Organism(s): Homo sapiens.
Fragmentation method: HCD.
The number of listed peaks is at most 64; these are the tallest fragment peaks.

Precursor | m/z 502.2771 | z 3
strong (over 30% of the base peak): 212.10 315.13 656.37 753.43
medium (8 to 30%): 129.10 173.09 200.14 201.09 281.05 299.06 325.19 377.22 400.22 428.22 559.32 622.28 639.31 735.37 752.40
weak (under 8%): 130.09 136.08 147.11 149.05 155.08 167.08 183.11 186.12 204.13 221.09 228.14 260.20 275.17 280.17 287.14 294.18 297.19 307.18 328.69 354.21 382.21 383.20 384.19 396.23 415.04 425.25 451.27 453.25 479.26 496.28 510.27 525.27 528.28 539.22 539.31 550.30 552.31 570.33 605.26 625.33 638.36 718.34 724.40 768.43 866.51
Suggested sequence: AENIPNLPPGGGLAGK (99%)
Modified residues: none; Theoretical neutral mass: 1503.8045 Da; Error: +3.3 ppm; Cleavages seen: 11 of 15; Protein match: Protein phosphatase 1B (PPM1B, O75688); Species: Homo sapiens; Measured neutral mass: 1503.809 Da
Peaks accounted for: y1 147.11; y2 204.13; y3 275.17; y7 559.32; y7++ 280.17; y8 656.37; y8++ 328.69; y9 753.43; y9++ 377.22; y10 866.51; y12++ 539.31; b2 201.09; b3 315.13; b4 428.22; b5 525.27; b6 639.31; b7 752.40; y1-H2O 129.10; y1-NH3 130.09; y2-H2O 186.12; b6-NH3 622.28; b7-NH3 735.37; a2 173.09; a3 287.14; a4 400.22; a7 724.40; internal PG 155.08; internal NI-CO 200.14; internal PN 212.10; internal NI 228.14; internal NIP 325.19; internal PGGGL 382.21; internal PGGGLA 453.25; internal PPGGGL 479.26